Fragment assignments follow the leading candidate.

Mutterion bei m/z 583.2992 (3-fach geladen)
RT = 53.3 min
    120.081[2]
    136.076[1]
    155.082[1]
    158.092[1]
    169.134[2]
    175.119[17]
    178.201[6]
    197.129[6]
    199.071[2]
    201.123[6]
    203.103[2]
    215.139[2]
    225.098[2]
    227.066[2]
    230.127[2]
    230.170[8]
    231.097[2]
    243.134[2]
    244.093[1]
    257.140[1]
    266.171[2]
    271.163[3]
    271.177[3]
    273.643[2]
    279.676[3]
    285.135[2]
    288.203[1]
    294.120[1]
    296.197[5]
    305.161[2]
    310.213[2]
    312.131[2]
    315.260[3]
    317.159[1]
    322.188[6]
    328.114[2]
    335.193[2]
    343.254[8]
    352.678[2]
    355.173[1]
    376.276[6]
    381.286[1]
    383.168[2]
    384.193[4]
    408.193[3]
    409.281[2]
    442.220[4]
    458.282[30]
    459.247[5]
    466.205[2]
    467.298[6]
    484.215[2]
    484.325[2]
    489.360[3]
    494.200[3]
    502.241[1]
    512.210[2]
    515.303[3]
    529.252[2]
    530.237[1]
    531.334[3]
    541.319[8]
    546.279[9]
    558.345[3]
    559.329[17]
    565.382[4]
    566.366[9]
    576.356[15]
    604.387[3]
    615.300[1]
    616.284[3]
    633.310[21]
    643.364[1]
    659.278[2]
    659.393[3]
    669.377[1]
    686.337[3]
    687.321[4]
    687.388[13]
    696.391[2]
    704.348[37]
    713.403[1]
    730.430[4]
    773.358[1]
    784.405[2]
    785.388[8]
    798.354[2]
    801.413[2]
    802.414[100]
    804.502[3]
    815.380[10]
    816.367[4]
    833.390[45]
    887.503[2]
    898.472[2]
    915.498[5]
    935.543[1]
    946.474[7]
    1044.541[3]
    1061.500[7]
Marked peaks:
  175.12 y1 +R
  322.19 y2 +F
  459.25 y3 +H
  230.13 y3(2+)
  546.28 y4 +S
  273.64 y4(2+)
  633.31 y5 +S
  317.16 y5(2+)
  704.35 y6 +A
  352.68 y6(2+)
  833.39 y7 +E
  946.47 y8 +I
  1061.50 y9 +D
  343.25 b1 +[TMT6plex]-I
  458.28 b2 +D
  559.33 b3 +T
  687.39 b4 +Q
  802.41 b5 +D
  915.50 b6 +I
  1044.54 b7 +E
  158.09 y1-NH3
  305.16 y2-NH3
  442.22 y3-NH3
  529.25 y4-NH3
  615.30 y5-H2O
  616.28 y5-NH3
  686.34 y6-H2O
  687.32 y6-NH3
  815.38 y7-H2O
  816.37 y7-NH3
  408.19 y7-H2O(2+)
  541.32 b3-H2O
  669.38 b4-H2O
  784.41 b5-H2O
  785.39 b5-NH3
  898.47 b6-NH3
  315.26 a1
  531.33 a3
  659.39 a4
  887.50 a6
  215.14 int IE-CO
  225.10 int SH
  243.13 int IE
  244.09 int QD
  257.14 int HF-CO
  285.14 int HF
  294.12 int SSH-H2O
  312.13 int SSH
  383.17 int ASSH
  120.08 imm F
  230.17 cleaved tag
Candidates:
  [TMT6plex]-IDTQDIEASSHFR (prob. 99%)
Modifications: a TMT 6/10/11-plex tag on the N-terminus
Calculated monoisotopic mass: 1746.8740 Da
Precursor mass error: +1.0 ppm
Matched intensity: 75%
Species: Mus musculus
Observed mass: 1746.876 Da
Stretches of unproven order: none

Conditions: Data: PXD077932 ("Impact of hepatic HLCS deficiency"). Sample from Mus musculus. Enzyme used for proteolysis: trypsin. Fragmentation: HCD; instrument: Orbitrap Fusion Lumos.